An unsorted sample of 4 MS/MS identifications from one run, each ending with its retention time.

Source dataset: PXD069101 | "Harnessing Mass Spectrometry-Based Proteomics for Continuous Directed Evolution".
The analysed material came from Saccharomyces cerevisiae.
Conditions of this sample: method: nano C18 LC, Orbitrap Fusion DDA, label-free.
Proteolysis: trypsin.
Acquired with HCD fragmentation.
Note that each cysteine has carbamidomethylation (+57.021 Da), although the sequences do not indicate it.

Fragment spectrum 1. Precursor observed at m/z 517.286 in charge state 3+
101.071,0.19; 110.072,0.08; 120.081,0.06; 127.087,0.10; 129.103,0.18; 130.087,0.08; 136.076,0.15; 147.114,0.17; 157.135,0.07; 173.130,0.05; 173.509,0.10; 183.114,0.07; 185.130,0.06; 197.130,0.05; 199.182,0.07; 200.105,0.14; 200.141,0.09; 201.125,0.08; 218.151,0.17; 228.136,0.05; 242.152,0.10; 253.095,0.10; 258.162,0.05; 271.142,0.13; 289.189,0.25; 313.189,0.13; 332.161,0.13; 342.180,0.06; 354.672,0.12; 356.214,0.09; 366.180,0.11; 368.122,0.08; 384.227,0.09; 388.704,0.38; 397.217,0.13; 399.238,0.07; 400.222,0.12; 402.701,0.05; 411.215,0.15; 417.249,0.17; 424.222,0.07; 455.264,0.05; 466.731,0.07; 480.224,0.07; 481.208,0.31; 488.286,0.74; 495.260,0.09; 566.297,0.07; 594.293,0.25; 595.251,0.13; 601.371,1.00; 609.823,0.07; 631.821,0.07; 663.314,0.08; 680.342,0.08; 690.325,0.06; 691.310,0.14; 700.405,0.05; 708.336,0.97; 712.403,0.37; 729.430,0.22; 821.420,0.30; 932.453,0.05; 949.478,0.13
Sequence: IDHDLNLQLAQAAK
ID confidence: confident
Assigned peaks: 601.371 (y6+), 708.336 (b6+), 488.286 (y5+), 712.403 (y7-NH3+), 481.208 (b4+), 821.420 (b7+), 289.189 (y3+), 594.293 (b5+), 729.430 (y7+), 101.071 (immonium Q), 129.103 (y1-H2O+), 147.114 (y1+), 218.151 (y2+), 417.249 (y4+), 411.215 (b7++), 200.105 (int(AQ)), 691.310 (b6-NH3+), 271.142 (int(AQA)), 313.189 (int(QLA)), 949.478 (b8+), 354.672 (b6++), 400.222 (y4-NH3+), 366.180 (b3+), 253.095 (int(DH)), 242.152 (int(LQ)), 200.141 (y2-H2O+), 384.227 (int(LAQA)), 130.087 (y1-NH3+), 368.122 (int(DHD)), 680.342 (a6+), 110.072 (immonium H), 201.125 (a2+), 480.224 (int(HDLN)), 566.297 (a5+), 466.731 (b8-NH3++), 157.135 (int(LA-CO)), 399.238 (y4-H2O+), 690.325 (b6-H2O+), 185.130 (int(LA)), 342.180 (int(AQAA)), 402.701 (b7-NH3++), 932.453 (b8-NH3+), 228.136 (int(LN))
Elution time: 15.9 minutes

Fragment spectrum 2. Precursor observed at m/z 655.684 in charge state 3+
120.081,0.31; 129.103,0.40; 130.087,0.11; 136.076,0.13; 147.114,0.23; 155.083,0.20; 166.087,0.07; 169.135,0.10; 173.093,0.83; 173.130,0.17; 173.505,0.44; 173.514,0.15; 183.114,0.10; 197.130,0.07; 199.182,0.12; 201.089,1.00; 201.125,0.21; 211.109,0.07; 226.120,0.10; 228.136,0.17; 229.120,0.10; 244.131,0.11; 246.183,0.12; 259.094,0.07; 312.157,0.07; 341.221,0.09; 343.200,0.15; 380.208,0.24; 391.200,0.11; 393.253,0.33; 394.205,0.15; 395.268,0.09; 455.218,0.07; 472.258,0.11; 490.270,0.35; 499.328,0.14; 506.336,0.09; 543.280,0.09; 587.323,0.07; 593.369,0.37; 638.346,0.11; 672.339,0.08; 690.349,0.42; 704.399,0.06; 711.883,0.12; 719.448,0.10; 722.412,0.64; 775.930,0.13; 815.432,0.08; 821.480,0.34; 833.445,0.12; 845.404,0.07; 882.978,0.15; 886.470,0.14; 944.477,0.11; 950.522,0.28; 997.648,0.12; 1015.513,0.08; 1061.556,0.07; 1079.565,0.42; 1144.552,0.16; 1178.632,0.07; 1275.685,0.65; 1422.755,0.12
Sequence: AEVDKFPVEEVESIFVK
ID confidence: confident
Assigned peaks: 201.089 (b2+), 173.093 (a2+), 1275.685 (y11+), 722.412 (y6+), 690.349 (b6+), 1079.565 (y9+), 129.103 (y1-H2O+), 593.369 (y5+), 490.270 (int(VDKF)), 821.480 (y7+), 393.253 (y3+), 120.081 (immonium F), 950.522 (y8+), 147.114 (y1+), 201.125 (int(SI)), 173.130 (int(SI-CO)), 1144.552 (b10+), 343.200 (int(VDK)), 882.978 (y15++), 394.205 (b7++), 886.470 (b8+), 775.930 (y13++), 246.183 (y2+), 833.445 (y14++), 1422.755 (y12+), 711.883 (y12++), 638.346 (y11++), 391.200 (int(DKF)), 244.131 (int(DK)), 130.087 (y1-NH3+), 229.120 (int(EV)), 183.114 (int(SI-H2O)), 506.336 (y4+), 543.280 (b5+), 1015.513 (b9+), 672.339 (b6-H2O+), 1178.632 (y10+), 1061.556 (y9-H2O+), 211.109 (int(EV-H2O)), 259.094 (int(EE)), 455.218 (int(PVEE)), 197.130 (y3++), 704.399 (y6-H2O+)
Elution time: 28.1 minutes

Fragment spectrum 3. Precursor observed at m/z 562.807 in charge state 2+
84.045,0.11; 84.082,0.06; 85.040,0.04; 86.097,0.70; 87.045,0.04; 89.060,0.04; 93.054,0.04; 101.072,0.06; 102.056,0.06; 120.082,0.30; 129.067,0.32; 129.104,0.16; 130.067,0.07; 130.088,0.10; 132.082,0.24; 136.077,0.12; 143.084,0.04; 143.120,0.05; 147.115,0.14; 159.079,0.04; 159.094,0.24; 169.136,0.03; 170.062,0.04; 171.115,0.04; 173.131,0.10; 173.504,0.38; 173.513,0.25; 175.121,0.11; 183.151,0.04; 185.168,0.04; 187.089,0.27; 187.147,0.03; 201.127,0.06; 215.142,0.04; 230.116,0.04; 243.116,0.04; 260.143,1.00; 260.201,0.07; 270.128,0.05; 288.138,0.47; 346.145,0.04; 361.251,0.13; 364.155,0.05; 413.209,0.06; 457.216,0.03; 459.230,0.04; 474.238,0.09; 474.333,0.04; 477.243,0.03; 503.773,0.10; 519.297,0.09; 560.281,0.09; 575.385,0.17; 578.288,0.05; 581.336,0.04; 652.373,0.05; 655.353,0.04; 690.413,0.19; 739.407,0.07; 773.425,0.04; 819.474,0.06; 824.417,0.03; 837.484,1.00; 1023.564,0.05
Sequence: TWFDTLTIK
ID confidence: confident
Assigned peaks: 837.484 (y7+), 260.143 (a2+), 86.097 (immonium L/I), 288.138 (b2+), 120.082 (immonium F), 159.094 (immonium W), 690.413 (y6+), 575.385 (y5+), 129.104 (y1-H2O+), 147.115 (y1+), 361.251 (y3+), 503.773 (y8-NH3++), 130.088 (y1-NH3+), 260.201 (y2+), 819.474 (y7-H2O+), 84.082 (immonium K-NH3), 1023.564 (y8+), 270.128 (b2-H2O+), 364.155 (int(FDT)), 215.142 (int(TL)), 346.145 (int(FDT-H2O)), 474.333 (y4+), 187.147 (int(TL-CO)), 477.243 (int(FDTL))
Elution time: 24.6 minutes

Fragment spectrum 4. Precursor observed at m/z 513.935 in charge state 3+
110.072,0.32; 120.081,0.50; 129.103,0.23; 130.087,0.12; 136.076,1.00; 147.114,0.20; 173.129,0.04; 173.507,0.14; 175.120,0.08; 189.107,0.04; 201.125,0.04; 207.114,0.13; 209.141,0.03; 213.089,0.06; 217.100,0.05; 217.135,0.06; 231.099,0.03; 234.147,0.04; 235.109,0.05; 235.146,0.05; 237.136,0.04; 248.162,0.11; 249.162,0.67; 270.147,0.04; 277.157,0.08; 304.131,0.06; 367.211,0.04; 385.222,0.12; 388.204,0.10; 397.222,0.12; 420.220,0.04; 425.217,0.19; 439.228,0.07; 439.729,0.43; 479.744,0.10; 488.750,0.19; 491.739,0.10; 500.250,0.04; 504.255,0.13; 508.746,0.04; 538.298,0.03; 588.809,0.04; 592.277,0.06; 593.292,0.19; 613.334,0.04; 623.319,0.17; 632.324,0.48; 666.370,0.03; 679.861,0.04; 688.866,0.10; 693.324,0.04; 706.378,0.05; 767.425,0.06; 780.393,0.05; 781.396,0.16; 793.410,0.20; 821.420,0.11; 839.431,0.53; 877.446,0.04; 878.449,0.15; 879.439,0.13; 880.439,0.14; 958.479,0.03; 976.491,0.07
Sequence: YISTVHPEIDHTK
ID confidence: confident
Assigned peaks: 136.076 (immonium Y), 249.162 (a2+), 839.431 (y7+), 632.324 (y11++), 110.072 (immonium H), 129.103 (y1-H2O+), 147.114 (y1+), 425.217 (int(STVH)), 488.750 (y8++), 623.319 (y11-H2O++), 130.087 (y1-NH3+), 385.222 (y3+), 821.420 (y7-H2O+), 248.162 (y2+), 688.866 (y12++), 479.744 (y8-H2O++), 277.157 (b2+), 976.491 (y8+), 592.277 (int(PEIDH)), 420.220 (y7++), 613.334 (y5+), 201.125 (int(IS)), 237.136 (int(VH)), 500.250 (y4+), 679.861 (y12-H2O++), 693.324 (int(PEIDHT)), 588.809 (y10++), 173.129 (int(IS-CO)), 367.211 (y3-H2O+), 958.479 (y8-H2O+), 209.141 (int(VH-CO))
Apparently also in the isolation window: FSSLTSTER (2+, m/z 514.26): 175.120 (y1+), 235.109 (b2+), 593.292 (y5+), 706.378 (y6+), 793.410 (y7+), 880.439 (y8+)
Elution time: 9.8 minutes